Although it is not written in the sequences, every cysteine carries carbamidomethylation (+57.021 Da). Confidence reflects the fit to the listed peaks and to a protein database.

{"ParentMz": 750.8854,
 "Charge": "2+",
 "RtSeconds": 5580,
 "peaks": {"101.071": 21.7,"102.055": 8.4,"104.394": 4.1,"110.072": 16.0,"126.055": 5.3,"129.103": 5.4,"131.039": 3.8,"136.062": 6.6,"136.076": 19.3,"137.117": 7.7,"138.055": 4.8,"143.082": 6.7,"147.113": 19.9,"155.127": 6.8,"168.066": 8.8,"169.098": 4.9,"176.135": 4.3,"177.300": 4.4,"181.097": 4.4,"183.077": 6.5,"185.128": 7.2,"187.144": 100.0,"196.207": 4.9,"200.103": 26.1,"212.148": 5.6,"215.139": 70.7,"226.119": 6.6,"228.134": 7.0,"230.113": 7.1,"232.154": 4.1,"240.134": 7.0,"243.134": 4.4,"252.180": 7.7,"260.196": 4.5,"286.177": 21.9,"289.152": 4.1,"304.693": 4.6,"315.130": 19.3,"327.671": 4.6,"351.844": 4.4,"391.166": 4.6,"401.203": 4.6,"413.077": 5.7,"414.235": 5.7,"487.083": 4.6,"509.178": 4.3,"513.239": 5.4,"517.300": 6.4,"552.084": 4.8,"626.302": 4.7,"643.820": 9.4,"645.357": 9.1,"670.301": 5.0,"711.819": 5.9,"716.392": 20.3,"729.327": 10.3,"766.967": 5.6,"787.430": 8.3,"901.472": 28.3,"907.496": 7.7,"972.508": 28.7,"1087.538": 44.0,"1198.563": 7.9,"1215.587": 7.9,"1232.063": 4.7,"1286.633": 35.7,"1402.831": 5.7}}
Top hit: TLAQDANAAQQELK
Conf.: 99%
PTMs: none
Monoisotopic mass: 1499.7580 Da
Cleavages seen: 11 of 13
Organism: Homo sapiens
Neutral mass: 1499.756 Da
Residues the ladder does not order: T1-L2, Q11-E12
Identified fragments: 101.071 imm Q | 102.055 imm E | 129.103 y1-H2O+ | 143.082 internal AA | 147.113 y1+ | 185.128 internal LA | 187.144 a2+ | 200.103 internal AQ | 215.139 b2+ | 243.134 internal EL | 260.196 y2+ | 286.177 b3+ | 315.130 internal AQD | 414.235 b4+ | 517.300 y4+ | 643.820 y12++ | 645.357 y5+ | 716.392 y6+ | 787.430 y7+ | 901.472 y8+ | 972.508 y9+ | 1087.538 y10+ | 1198.563 y11-NH3+ | 1215.587 y11+ | 1286.633 y12+

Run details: Species of origin: Homo sapiens. Conditions of this sample: material: cells; strain: 143B.TK- and its rho0 derivative (mixed); method: SILAC labelling, Q Exactive; silac mix: rho0 cells versus parental 143B.TK- cells. The experiment used HCD for fragmentation.